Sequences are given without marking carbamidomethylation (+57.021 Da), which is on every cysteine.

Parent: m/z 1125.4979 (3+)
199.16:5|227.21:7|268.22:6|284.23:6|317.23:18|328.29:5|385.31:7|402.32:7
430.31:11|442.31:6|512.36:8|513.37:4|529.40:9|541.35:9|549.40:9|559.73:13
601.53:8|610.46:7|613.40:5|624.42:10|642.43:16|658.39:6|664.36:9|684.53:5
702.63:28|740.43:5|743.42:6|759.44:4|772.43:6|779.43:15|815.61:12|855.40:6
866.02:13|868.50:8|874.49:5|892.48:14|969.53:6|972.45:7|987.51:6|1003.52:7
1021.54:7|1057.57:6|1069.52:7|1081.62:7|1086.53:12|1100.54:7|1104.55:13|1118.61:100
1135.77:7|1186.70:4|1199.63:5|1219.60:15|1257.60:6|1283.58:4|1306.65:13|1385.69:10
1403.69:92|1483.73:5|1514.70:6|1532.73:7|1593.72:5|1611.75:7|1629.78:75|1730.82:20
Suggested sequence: SNDIVETDETPADTGVTPEPSTPEIDDSDAEK 99%
PTMs: none
Molecular formula: C138H216N34O64
Mass error: +0.8 ppm
Intensity explained: 73%
Backbone bonds with an ion: 19 of 31
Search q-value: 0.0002
Measured neutral mass: 3373.472 Da
Stretches of unproven order: S1-D3, D8-E9, P11-V16, S28-K32
Peak labels:
1118.61	y10
1403.69	y13
1629.78	y15
702.63	y13++
1730.82	y16
317.23	b3
1219.60	y11
779.43	y7
892.48	y8
1306.65	y12
1104.55	b10
866.02	y16++
559.73	y10++
815.61	y15++
1086.53	b10-H2O
430.31	b4
1385.69	y13-H2O
529.40	b5
664.36	y6
549.40	y5
512.36	b5-NH3
1100.54	y10-H2O
1611.75	y15-H2O
1021.54	y9
1532.73	y14
402.32	a4
610.46	y11++
1069.52	b21-H2O++
658.39	b6
759.44	b7
1186.70	y23++

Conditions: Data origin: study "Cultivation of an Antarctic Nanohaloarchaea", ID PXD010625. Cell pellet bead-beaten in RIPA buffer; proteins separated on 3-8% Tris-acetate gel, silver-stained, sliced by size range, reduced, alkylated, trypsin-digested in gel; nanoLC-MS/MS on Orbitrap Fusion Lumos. Sample conditions: run type: fraction series; organism: Candidatus Nanohaloarchaeum antarcticus with Halorubrum lacusprofundi (enrichment co-culture); material: cells (whole cell protein extract); extract: SDS-PAGE gel slice, in-gel trypsin digest; fraction: gel slice 52-95 kDa. The protease used was trypsin. The experiment used Orbitrap Fusion Lumos as its mass spectrometer. Fragment masses are of low resolution, good to about 0.5 m/z.